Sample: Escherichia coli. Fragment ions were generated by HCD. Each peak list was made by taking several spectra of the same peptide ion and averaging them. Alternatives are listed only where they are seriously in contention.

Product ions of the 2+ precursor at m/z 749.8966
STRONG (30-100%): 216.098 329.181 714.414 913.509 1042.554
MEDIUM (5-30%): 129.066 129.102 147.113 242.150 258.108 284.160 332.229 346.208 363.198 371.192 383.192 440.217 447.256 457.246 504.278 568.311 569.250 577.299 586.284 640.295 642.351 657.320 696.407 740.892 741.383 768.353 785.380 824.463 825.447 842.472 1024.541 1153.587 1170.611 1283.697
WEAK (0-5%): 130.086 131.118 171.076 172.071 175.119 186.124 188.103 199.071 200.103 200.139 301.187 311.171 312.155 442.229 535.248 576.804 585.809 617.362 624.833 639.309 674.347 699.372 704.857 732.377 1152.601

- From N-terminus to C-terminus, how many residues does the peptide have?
  The peptide has 14 residues.

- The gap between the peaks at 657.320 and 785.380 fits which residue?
  Taking the difference yields 128.060, in agreement with glutamine (Q), residue mass 128.059.

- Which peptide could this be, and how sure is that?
  - TNLQEAQPLGN[+0.9840]GKK, probability 99%

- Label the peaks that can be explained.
  y_1 (147.113), y_3 (332.229), y_4 (447.256), y_5 (504.278), y_6 (617.362), y_7 (714.414), y_8 (842.472), y_9 (913.509), y_10 (1042.554), y_11 (1170.611), y_11 2+ (585.809), y_12 (1283.697), y_12 2+ (642.351), y_13 2+ (699.372), b_2 (216.098), b_3 (329.181), b_5 (586.284), b_6 (657.320), b_7 (785.380), y_1-H2O (129.102), y_1-NH3 (130.086), y_8-NH3 (825.447), y_10-H2O (1024.541), y_11-H2O (1152.601), y_11-NH3 (1153.587), y_11-H2O 2+ (576.804), y_11-NH3 2+ (577.299), b_2-NH3 (199.071), b_3-H2O (311.171), b_3-NH3 (312.155), b_4-NH3 (440.217), b_6-H2O (639.309), b_6-NH3 (640.295), b_7-NH3 (768.353), a_2 (188.103), a_3 (301.187), precursor-H2O 2+ (740.892), precursor-NH3 2+ (741.383), internal-GK (186.124), internal-AQ (200.103), internal-LQ (242.150), internal-QE (258.108), internal-LQE (371.192), internal-PLGN[+0.9840] (383.192), internal-LQEA (442.229), internal-PLGN[+0.9840]GK (568.311)

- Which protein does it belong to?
  Outer membrane porin F (ompF, P02931), residues 219 to 232.

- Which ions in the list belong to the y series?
  y1, y3, y4, y5, y6, y7, y8, y9, y10, y11, y12 and y13.